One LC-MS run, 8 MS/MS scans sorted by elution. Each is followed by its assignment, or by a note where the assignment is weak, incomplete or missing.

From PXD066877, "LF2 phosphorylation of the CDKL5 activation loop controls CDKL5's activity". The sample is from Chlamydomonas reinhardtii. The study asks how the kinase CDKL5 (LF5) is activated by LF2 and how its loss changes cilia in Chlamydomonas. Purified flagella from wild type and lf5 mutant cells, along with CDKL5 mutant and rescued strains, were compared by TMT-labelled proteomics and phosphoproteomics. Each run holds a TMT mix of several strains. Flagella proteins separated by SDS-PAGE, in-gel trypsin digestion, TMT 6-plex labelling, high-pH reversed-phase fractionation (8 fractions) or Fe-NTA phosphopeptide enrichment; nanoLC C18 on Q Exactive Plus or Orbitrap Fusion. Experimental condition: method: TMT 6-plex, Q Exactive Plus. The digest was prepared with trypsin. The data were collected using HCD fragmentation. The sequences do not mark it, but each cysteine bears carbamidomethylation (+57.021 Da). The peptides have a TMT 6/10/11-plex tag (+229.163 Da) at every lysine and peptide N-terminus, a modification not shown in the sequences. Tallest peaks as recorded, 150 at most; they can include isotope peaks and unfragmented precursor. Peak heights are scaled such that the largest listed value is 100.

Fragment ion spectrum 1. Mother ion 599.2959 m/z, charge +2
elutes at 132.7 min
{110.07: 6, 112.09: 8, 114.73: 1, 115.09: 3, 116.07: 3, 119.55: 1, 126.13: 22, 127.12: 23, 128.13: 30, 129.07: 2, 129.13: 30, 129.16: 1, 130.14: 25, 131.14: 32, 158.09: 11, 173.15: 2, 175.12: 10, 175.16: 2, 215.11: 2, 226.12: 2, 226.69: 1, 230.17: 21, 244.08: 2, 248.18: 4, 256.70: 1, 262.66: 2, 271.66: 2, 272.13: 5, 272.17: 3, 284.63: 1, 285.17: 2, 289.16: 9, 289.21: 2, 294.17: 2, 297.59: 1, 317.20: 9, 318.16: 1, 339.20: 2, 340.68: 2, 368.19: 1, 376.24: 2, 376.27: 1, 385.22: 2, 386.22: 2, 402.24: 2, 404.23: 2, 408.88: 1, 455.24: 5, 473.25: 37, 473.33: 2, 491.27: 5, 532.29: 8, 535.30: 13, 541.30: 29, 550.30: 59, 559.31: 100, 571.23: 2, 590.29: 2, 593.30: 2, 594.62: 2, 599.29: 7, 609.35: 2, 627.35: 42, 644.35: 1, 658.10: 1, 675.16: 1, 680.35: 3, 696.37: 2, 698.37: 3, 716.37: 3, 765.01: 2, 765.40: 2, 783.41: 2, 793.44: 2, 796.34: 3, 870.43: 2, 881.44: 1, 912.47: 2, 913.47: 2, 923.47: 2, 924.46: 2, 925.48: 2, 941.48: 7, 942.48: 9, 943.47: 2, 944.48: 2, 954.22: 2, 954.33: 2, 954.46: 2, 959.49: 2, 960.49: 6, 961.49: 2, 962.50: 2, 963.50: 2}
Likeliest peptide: SSS(ph)PQLGGR
Confidence: very strong
Peaks accounted for: 175.12 -> y1, 289.16 -> y3, 402.24 -> y4, 627.35 -> y6, 317.20 -> b1, 404.23 -> b2, 571.23 -> b3, 796.34 -> b5, 158.09 -> y1-NH3, 215.11 -> y2-NH3, 272.13 -> y3-NH3, 385.22 -> y4-NH3, 696.37 -> y7-H3PO4, 783.41 -> y8-H3PO4, 386.22 -> b2-H2O, 473.25 -> b3-H3PO4, 698.37 -> b5-H3PO4, 289.21 -> a1, 376.24 -> a2, 550.30 -> parent-H3PO4 2+, 590.29 -> parent-H2O 2+, 599.29 -> parent 2+, 226.12 -> int(PQ), 339.20 -> int(PQL), 112.09 -> immonium R-NH3, 230.17 -> tag ion, 126.13 -> reporter, 127.12 -> reporter, 128.13 -> reporter, 129.13 -> reporter, 130.14 -> reporter, 131.14 -> reporter

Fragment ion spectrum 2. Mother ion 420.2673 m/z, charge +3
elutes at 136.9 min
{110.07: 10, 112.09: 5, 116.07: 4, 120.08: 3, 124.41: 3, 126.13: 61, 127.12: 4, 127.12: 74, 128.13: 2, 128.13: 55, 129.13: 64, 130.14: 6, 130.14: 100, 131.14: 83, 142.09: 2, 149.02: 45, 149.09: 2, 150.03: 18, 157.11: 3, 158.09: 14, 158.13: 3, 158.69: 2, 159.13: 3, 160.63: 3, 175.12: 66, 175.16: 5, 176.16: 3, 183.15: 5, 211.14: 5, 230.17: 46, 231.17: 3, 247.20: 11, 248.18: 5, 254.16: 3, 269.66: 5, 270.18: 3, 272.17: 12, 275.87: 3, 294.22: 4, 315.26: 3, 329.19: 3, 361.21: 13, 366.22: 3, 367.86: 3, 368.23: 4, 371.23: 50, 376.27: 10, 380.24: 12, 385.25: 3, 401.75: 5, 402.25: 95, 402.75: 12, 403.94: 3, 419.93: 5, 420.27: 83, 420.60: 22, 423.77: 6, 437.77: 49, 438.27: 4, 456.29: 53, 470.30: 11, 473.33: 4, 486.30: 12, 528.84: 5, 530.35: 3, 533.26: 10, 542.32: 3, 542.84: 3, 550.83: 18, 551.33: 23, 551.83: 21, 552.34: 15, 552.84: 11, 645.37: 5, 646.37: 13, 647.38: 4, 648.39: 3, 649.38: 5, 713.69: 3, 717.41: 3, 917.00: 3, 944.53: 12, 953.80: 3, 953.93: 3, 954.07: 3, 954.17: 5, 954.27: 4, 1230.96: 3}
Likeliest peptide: KTDAPLR
Confidence: strong
Peaks accounted for: 175.12 -> y1, 385.25 -> y3, 456.29 -> y4, 294.22 -> b1 2+, 402.25 -> b3 2+, 437.77 -> b4 2+, 486.30 -> b5 2+, 542.84 -> b6 2+, 157.11 -> y1-H2O, 158.09 -> y1-NH3, 368.23 -> y3-NH3, 420.27 -> parent 3+, 183.15 -> int(PL-CO), 211.14 -> int(PL), 112.09 -> immonium R-NH3, 230.17 -> tag ion, 126.13 -> reporter, 127.12 -> reporter, 127.12 -> reporter, 128.13 -> reporter, 128.13 -> reporter, 129.13 -> reporter, 130.14 -> reporter, 130.14 -> reporter, 131.14 -> reporter, 231.17 -> tag ion M+1, 402.75 -> b3 2+ M+1, 420.60 -> parent 3+ M+1, 438.27 -> b4 2+ M+1

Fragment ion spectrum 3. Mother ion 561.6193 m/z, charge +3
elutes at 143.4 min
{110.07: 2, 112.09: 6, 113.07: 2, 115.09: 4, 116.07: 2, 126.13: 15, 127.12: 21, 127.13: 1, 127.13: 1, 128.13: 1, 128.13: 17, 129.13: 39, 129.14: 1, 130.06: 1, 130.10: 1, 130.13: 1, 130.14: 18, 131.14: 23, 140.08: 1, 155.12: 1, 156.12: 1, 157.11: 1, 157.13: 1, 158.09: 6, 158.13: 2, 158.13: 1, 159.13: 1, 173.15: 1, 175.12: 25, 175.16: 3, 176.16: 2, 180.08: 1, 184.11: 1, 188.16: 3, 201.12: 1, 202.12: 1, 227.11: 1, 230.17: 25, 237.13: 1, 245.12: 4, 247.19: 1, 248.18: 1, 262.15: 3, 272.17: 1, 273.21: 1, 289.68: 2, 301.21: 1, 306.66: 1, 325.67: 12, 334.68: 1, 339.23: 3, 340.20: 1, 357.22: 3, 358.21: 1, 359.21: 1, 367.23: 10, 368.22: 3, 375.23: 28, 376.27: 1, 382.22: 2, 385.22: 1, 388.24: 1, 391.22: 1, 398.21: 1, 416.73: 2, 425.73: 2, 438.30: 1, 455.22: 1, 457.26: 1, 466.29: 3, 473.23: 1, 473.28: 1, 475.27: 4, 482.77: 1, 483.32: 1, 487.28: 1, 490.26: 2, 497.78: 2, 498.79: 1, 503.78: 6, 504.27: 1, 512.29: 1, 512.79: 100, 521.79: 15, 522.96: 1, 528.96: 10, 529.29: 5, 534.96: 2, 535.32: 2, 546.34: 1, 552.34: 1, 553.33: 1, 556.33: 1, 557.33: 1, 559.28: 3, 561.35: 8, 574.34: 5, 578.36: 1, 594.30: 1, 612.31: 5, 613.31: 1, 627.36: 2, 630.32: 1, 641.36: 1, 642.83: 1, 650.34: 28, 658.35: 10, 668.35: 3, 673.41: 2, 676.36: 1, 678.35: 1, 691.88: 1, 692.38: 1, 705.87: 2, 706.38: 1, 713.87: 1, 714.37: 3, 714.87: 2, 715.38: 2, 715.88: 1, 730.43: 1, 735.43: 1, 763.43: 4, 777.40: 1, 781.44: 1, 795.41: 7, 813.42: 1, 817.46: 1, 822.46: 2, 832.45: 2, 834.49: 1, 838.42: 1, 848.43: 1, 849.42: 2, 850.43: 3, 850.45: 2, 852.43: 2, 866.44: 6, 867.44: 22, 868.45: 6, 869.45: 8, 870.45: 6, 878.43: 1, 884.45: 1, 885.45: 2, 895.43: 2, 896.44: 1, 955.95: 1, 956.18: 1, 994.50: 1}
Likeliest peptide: ASSVVGSRPAS(ph)AER
Confidence: strong
Peaks accounted for: 175.12 -> y1, 301.21 -> b1, 388.24 -> b2, 475.27 -> b3, 574.34 -> b4, 673.41 -> b5, 730.43 -> b6, 817.46 -> b7, 487.28 -> b8 2+, 157.11 -> y1-H2O, 158.09 -> y1-NH3, 612.31 -> y6-H3PO4, 306.66 -> y6-H3PO4 2+, 642.83 -> y13-H3PO4 2+, 457.26 -> b3-H2O, 556.33 -> b4-H2O, 641.36 -> b12-H3PO4 2+, 705.87 -> b13-H3PO4 2+, 273.21 -> a1, 546.34 -> a4, 528.96 -> parent-H3PO4 3+, 112.09 -> immonium R-NH3, 230.17 -> tag ion, 126.13 -> reporter, 127.12 -> reporter, 127.13 -> reporter, 127.13 -> reporter, 128.13 -> reporter, 128.13 -> reporter, 129.13 -> reporter, 129.14 -> reporter, 130.13 -> reporter, 130.14 -> reporter, 131.14 -> reporter, 529.29 -> parent-H3PO4 3+ M+1, 613.31 -> y6-H3PO4 M+1, 706.38 -> b13-H3PO4 2+ M+1

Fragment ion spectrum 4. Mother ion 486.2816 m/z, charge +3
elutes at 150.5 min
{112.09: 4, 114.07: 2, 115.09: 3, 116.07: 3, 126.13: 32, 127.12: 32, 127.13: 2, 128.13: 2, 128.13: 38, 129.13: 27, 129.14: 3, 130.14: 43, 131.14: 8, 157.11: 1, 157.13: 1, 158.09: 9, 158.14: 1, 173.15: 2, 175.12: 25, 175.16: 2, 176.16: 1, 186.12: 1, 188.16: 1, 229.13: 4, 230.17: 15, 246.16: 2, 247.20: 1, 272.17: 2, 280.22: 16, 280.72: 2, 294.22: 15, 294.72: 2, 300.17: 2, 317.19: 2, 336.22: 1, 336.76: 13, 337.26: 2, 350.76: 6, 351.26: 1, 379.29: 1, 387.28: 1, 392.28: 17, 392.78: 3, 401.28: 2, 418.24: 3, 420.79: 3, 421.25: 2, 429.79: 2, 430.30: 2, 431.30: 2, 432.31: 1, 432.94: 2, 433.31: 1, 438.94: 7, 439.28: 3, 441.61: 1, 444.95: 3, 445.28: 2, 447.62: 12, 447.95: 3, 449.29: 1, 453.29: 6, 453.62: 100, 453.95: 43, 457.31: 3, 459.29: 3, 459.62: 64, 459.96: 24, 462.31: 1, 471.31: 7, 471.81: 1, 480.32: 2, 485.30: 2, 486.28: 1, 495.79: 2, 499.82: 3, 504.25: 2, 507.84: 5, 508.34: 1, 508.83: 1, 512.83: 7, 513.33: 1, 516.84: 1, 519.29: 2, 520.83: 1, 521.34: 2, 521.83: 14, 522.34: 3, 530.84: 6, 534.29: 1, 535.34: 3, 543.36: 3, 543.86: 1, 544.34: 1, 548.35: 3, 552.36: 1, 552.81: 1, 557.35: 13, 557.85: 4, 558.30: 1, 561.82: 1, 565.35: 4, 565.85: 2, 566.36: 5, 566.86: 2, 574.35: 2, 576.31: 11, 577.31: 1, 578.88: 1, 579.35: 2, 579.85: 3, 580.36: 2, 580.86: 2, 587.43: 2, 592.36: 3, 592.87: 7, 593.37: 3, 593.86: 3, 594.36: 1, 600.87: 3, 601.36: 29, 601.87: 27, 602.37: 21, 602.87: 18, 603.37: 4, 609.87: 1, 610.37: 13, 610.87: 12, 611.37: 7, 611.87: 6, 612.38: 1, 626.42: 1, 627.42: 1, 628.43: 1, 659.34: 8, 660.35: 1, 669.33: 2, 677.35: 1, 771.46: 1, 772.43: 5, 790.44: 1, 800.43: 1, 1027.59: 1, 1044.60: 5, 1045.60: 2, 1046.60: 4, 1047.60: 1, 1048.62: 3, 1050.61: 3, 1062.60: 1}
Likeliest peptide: KLT(ph)GTTAAR
Confidence: very strong
Peaks accounted for: 175.12 -> y1, 246.16 -> y2, 317.19 -> y3, 418.24 -> y4, 519.29 -> y5, 576.31 -> y6, 587.43 -> b1, 294.22 -> b1 2+, 350.76 -> b2 2+, 157.11 -> y1-H2O, 158.09 -> y1-NH3, 229.13 -> y2-NH3, 300.17 -> y3-NH3, 558.30 -> y6-H2O, 659.34 -> y7-H3PO4, 772.43 -> y8-H3PO4, 392.28 -> b3-H3PO4 2+, 420.79 -> b4-H3PO4 2+, 471.31 -> b5-H3PO4 2+, 521.83 -> b6-H3PO4 2+, 561.82 -> b6-H2O 2+, 557.35 -> b7-H3PO4 2+, 592.87 -> b8-H3PO4 2+, 453.62 -> parent-H3PO4 3+, 486.28 -> parent 3+, 112.09 -> immonium R-NH3, 230.17 -> tag ion, 126.13 -> reporter, 127.12 -> reporter, 127.13 -> reporter, 128.13 -> reporter, 128.13 -> reporter, 129.13 -> reporter, 129.14 -> reporter, 130.14 -> reporter, 131.14 -> reporter, 294.72 -> b1 2+ M+1, 351.26 -> b2 2+ M+1, 392.78 -> b3-H3PO4 2+ M+1, 453.95 -> parent-H3PO4 3+ M+1, 471.81 -> b5-H3PO4 2+ M+1, 522.34 -> b6-H3PO4 2+ M+1, 557.85 -> b7-H3PO4 2+ M+1, 577.31 -> y6 M+1, 593.37 -> b8-H3PO4 2+ M+1, 660.35 -> y7-H3PO4 M+1

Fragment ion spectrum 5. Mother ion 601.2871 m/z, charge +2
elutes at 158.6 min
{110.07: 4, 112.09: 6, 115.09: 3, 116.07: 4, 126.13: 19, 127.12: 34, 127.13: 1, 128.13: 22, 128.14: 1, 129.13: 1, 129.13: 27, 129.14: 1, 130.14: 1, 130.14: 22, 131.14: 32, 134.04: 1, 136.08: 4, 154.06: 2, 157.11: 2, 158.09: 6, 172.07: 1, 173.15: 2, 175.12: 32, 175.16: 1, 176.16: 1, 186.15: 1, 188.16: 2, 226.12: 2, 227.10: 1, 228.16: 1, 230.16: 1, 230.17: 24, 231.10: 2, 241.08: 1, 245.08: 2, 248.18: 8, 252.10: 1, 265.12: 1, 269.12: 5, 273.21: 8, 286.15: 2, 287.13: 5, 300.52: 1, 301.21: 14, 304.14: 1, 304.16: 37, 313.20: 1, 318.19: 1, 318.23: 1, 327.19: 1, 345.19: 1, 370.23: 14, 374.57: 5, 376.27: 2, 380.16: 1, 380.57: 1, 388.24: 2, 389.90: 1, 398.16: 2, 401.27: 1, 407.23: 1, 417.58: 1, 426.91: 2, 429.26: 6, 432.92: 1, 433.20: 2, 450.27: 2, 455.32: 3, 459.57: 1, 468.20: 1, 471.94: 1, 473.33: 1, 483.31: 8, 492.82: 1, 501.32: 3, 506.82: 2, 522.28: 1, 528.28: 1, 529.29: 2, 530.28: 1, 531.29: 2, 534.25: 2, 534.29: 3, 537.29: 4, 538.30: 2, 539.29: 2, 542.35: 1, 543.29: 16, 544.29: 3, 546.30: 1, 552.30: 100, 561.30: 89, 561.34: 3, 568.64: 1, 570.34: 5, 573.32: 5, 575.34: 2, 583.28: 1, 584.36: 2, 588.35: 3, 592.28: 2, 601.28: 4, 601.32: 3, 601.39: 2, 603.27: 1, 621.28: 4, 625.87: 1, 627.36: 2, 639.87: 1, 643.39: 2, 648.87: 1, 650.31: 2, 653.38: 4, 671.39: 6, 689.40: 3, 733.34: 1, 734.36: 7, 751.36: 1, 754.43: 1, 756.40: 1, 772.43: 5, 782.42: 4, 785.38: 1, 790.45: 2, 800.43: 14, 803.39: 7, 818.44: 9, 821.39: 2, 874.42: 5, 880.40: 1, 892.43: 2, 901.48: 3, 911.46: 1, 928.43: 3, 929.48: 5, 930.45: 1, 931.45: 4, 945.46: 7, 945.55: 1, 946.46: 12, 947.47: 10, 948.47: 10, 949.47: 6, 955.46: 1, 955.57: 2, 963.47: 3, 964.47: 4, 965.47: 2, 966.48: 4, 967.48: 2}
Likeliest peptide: AS(ph)LSTEER
Confidence: very strong
Peaks accounted for: 175.12 -> y1, 304.16 -> y2, 433.20 -> y3, 534.25 -> y4, 621.28 -> y5, 734.36 -> y6, 301.21 -> b1, 468.20 -> b2, 157.11 -> y1-H2O, 158.09 -> y1-NH3, 286.15 -> y2-H2O, 287.13 -> y2-NH3, 603.27 -> y5-H2O, 803.39 -> y7-H3PO4, 370.23 -> b2-H3PO4, 483.31 -> b3-H3PO4, 570.34 -> b4-H3PO4, 650.31 -> b4-H2O, 671.39 -> b5-H3PO4, 751.36 -> b5-H2O, 800.43 -> b6-H3PO4, 880.40 -> b6-H2O, 929.48 -> b7-H3PO4, 273.21 -> a1, 552.30 -> parent-H3PO4 2+, 592.28 -> parent-H2O 2+, 601.28 -> parent 2+, 231.10 -> int(TE), 112.09 -> immonium R-NH3, 230.17 -> tag ion, 126.13 -> reporter, 127.12 -> reporter, 127.13 -> reporter, 128.13 -> reporter, 128.14 -> reporter, 129.13 -> reporter, 129.13 -> reporter, 129.14 -> reporter, 130.14 -> reporter, 130.14 -> reporter, 131.14 -> reporter

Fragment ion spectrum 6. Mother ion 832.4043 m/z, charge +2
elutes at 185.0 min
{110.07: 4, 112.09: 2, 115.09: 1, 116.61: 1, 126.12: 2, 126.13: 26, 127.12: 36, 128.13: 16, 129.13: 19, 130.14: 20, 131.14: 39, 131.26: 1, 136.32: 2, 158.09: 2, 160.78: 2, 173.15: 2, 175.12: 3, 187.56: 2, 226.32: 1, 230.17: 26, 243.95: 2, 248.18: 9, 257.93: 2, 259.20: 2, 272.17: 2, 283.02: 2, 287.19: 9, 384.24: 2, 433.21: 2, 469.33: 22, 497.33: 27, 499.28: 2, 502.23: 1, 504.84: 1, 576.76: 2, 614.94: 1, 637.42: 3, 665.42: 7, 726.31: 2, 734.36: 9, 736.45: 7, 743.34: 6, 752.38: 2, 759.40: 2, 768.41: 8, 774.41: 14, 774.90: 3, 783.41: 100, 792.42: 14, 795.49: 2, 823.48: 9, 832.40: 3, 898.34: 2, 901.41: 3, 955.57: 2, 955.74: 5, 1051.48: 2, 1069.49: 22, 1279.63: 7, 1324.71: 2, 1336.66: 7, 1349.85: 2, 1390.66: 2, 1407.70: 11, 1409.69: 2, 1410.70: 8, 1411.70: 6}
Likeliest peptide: GPLPAASPSGS(ph)SNGR
Confidence: moderate
Other possibilities: GPLPAASPS(ph)GSSNGR (very weak)
These differ only in where the modification sits.
Peaks accounted for for the first candidate: 175.12 -> y1, 433.21 -> y4, 287.19 -> b1, 384.24 -> b2, 497.33 -> b3, 665.42 -> b5, 736.45 -> b6, 823.48 -> b7, 158.09 -> y1-NH3, 502.23 -> y5-H3PO4, 743.34 -> y8-H3PO4, 901.41 -> y10-H3PO4, 1069.49 -> y12-H3PO4, 1279.63 -> y14-H3PO4, 259.20 -> a1, 469.33 -> a3, 637.42 -> a5, 795.49 -> a7, 783.41 -> parent-H3PO4 2+, 832.40 -> parent 2+, 112.09 -> immonium R-NH3, 230.17 -> tag ion, 126.12 -> reporter, 126.13 -> reporter, 127.12 -> reporter, 128.13 -> reporter, 129.13 -> reporter, 130.14 -> reporter, 131.14 -> reporter

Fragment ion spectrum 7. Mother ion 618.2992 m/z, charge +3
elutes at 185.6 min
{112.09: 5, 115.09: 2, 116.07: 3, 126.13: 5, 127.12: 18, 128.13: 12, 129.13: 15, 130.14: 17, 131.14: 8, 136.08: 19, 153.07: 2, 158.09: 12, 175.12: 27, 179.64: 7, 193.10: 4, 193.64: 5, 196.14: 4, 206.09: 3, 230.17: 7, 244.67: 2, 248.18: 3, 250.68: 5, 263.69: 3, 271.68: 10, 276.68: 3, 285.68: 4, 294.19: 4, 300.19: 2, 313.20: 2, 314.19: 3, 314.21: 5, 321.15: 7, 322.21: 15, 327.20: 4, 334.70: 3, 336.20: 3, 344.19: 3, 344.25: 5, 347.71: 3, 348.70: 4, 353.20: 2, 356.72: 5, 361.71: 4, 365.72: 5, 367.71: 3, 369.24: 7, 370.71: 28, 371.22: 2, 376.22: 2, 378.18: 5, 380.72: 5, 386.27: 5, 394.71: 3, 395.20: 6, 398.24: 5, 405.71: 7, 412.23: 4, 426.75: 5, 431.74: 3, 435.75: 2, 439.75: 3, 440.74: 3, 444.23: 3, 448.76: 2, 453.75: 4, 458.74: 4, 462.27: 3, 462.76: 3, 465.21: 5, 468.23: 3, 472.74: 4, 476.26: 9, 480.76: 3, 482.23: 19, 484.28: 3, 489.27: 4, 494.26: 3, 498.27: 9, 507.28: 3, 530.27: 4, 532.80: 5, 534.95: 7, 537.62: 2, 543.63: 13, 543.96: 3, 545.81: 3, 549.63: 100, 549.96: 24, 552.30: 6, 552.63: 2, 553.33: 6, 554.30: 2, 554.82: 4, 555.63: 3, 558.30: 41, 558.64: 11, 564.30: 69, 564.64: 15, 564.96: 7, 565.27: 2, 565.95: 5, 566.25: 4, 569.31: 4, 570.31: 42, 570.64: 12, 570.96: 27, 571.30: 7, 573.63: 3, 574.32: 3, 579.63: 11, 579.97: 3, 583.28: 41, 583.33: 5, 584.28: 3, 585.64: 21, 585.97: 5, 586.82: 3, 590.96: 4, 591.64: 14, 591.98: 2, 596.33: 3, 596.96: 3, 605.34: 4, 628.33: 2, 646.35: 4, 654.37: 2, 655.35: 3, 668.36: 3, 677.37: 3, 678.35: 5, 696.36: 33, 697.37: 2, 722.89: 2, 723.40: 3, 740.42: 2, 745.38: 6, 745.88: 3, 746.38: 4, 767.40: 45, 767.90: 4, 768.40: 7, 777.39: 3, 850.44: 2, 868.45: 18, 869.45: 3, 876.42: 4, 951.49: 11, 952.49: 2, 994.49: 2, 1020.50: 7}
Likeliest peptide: RPSTS(ph)M(ox)TALTSGYR
Confidence: weak
Other possibilities: RPST(ph)SM(ox)TALTSGYR (weak)
These differ only in where the modification sits.
Peaks accounted for for the first candidate: 175.12 -> y1, 395.20 -> y3, 482.23 -> y4, 583.28 -> y5, 696.36 -> y6, 767.40 -> y7, 868.45 -> y8, 386.27 -> b1, 193.64 -> b1 2+, 285.68 -> b3 2+, 336.20 -> b4 2+, 158.09 -> y1-NH3, 321.15 -> y2-NH3, 378.18 -> y3-NH3, 465.21 -> y4-NH3, 565.27 -> y5-H2O, 566.25 -> y5-NH3, 678.35 -> y6-H2O, 850.44 -> y8-H2O, 951.49 -> y9-CH4SO, 553.33 -> b3-NH3, 276.68 -> b3-H2O 2+, 654.37 -> b4-NH3, 327.20 -> b4-H2O 2+, 740.42 -> b5-H3PO4, 370.71 -> b5-H3PO4 2+, 444.23 -> b6-H3PO4 2+, 530.27 -> b8-H3PO4 2+, 586.82 -> b9-H3PO4 2+, 585.64 -> parent-H3PO4 3+, 596.96 -> parent-CH4SO 3+, 112.09 -> immonium R-NH3, 136.08 -> immonium Y, 230.17 -> tag ion, 126.13 -> reporter, 127.12 -> reporter, 128.13 -> reporter, 129.13 -> reporter, 130.14 -> reporter, 131.14 -> reporter, 371.22 -> b5-H3PO4 2+ M+1, 584.28 -> y5 M+1, 585.97 -> parent-H3PO4 3+ M+1, 697.37 -> y6 M+1, 768.40 -> y7 M+1, 869.45 -> y8 M+1, 952.49 -> y9-CH4SO M+1

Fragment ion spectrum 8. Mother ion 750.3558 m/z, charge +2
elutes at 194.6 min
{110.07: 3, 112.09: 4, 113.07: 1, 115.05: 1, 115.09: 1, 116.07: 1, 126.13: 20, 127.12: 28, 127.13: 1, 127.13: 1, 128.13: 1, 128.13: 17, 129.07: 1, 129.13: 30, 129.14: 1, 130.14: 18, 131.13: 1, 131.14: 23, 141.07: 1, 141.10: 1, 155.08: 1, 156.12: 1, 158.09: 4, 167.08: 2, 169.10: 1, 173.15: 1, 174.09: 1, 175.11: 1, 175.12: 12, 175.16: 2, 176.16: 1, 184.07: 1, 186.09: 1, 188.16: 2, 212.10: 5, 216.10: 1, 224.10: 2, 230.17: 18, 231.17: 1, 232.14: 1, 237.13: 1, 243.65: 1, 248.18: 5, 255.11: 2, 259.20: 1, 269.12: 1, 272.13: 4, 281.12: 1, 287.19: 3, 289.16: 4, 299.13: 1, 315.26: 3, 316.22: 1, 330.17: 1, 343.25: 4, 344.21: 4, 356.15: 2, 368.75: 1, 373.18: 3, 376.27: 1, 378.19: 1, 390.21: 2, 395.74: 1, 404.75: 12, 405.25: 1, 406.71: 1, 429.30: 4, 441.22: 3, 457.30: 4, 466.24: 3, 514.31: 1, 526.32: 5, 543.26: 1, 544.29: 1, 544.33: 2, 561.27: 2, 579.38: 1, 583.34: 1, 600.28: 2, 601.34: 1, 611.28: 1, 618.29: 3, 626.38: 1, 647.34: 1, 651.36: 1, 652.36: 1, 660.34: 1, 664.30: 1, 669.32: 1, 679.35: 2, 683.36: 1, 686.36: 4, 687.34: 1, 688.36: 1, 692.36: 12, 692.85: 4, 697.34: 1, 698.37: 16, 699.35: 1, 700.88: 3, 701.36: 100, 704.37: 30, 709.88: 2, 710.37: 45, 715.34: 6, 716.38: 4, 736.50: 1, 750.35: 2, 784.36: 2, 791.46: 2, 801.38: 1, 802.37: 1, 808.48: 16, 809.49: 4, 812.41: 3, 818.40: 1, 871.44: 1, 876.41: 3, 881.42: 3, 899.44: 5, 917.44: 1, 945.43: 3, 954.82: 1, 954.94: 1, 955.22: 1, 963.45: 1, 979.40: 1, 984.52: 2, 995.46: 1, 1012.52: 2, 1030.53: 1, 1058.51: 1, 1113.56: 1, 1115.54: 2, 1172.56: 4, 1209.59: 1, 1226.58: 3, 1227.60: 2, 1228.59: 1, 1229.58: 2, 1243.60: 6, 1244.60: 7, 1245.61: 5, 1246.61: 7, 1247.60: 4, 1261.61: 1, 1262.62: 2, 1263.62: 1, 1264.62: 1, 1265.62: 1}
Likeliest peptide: GGLS(ph)GDGGSLTNR
Confidence: strong
Peaks accounted for: 175.12 -> y1, 289.16 -> y2, 390.21 -> y3, 647.34 -> y6, 704.37 -> y7, 876.41 -> y9, 287.19 -> b1, 344.21 -> b2, 457.30 -> b3, 158.09 -> y1-NH3, 272.13 -> y2-NH3, 373.18 -> y3-NH3, 686.36 -> y7-H2O, 687.34 -> y7-NH3, 801.38 -> y8-H2O, 802.37 -> y8-NH3, 945.43 -> y10-H3PO4, 1058.51 -> y11-H3PO4, 1115.54 -> y12-H3PO4, 526.32 -> b4-H3PO4, 583.34 -> b5-H3PO4, 698.37 -> b6-H3PO4, 812.41 -> b8-H3PO4, 899.44 -> b9-H3PO4, 979.40 -> b9-H2O, 1012.52 -> b10-H3PO4, 1113.56 -> b11-H3PO4, 259.20 -> a1, 316.22 -> a2, 429.30 -> a3, 701.36 -> parent-H3PO4 2+, 750.35 -> parent 2+, 115.05 -> int(GG), 216.10 -> int(TN), 112.09 -> immonium R-NH3, 230.17 -> tag ion, 126.13 -> reporter, 127.12 -> reporter, 127.13 -> reporter, 127.13 -> reporter, 128.13 -> reporter, 128.13 -> reporter, 129.13 -> reporter, 129.14 -> reporter, 130.14 -> reporter, 131.13 -> reporter, 131.14 -> reporter, 231.17 -> tag ion M+1